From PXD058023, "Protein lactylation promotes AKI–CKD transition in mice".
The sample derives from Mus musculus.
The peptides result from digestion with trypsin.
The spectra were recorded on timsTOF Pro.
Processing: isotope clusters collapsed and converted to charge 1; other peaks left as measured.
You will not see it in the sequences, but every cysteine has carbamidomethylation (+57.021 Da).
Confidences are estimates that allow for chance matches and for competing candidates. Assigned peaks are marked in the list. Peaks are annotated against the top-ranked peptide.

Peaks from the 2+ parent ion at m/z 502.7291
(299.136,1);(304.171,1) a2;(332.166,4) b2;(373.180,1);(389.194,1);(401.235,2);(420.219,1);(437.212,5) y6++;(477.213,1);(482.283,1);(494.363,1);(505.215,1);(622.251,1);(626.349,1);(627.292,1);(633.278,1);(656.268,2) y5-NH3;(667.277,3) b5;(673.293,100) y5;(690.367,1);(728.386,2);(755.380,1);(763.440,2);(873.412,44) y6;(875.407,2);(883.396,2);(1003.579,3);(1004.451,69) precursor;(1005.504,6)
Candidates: {"MK(lac)GDYYR": "75%"}